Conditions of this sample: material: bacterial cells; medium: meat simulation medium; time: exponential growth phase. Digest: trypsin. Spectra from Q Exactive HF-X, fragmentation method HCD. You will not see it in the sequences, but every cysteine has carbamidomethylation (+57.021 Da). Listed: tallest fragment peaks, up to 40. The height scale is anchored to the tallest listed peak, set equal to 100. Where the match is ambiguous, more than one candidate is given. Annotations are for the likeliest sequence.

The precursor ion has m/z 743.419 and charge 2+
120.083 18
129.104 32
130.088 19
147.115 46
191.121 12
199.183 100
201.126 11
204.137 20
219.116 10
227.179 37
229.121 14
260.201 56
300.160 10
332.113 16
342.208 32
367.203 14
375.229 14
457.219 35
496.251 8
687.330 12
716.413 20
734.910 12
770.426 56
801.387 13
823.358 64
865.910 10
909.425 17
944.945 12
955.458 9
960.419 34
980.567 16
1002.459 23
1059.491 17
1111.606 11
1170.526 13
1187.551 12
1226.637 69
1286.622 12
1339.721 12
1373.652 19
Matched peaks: 147.115 y1 +K, 260.201 y2 +I, 375.229 y3 +D, 716.413 y6 +PLM, 770.426 b7, 980.567 b9 +PL, 1111.606 b10 +M, 1226.637 b11 +D, 1339.721 b12 +I, 129.104 y1-H2O, 130.088 y1-NH3, 734.910 prec-NH3++, 457.219 internal PLMD
Top hit: RIQGESVPLMDIK [90%]
Modified residues: none; Monoisotopic mass: 1484.8021 Da; Explained intensity: 41%; Cleavages seen: 5 of 12; Taxon: Brochothrix thermosphacta; Observed mass: 1484.823 Da
Further peaks fit a co-eluting peptide: ILDASEDLSVQVHPDDEYGK [z=3] - 204.137 y2, 227.179 b2, 342.208 b3, 367.203 y3, 496.251 y4, 823.358 y7, 960.419 y8, 1059.491 y9, 1187.551 y10, 1286.622 y11, 1373.652 y12